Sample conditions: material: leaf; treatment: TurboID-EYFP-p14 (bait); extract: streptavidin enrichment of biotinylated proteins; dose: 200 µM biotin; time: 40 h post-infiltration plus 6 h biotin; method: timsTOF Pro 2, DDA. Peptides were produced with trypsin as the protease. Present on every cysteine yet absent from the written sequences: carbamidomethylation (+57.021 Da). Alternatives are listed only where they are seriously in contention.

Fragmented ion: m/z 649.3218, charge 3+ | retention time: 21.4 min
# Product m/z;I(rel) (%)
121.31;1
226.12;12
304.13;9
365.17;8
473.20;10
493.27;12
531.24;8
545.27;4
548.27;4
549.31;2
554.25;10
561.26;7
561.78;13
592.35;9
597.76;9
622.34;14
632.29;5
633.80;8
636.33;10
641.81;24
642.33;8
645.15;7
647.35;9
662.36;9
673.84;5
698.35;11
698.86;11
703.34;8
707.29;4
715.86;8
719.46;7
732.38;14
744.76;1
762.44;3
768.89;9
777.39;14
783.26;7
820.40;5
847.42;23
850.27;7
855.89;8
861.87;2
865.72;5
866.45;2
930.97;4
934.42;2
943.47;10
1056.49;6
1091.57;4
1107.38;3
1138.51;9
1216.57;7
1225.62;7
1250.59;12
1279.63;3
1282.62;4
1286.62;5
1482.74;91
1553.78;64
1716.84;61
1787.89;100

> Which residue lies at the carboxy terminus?
K (lysine).

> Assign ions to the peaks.
y5 548.27, y7 +AL 732.38, y8 +D 847.42, y11 +KYS 1225.62, y12 +G 1282.62, y12^2 641.81, y13^2 +I 698.35, y14 +S 1482.74, y15 +A 1553.78, y15^2 777.39, y16 +Y 1716.84, y17 +A 1787.89, y5-17 531.24, y15-17^2 768.89, b8-18 703.34

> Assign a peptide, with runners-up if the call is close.
SAAYASIGKYSDALSDAQK
Probability correct: 0.99

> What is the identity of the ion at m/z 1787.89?
The annotation at m/z 1787.89 is y17, which stands for the last 17 residues (AYASIGKYSDALSDAQK), charge 1+.

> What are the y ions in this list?
y5, y7, y8, y11, y12, y13, y14, y15, y16 and y17.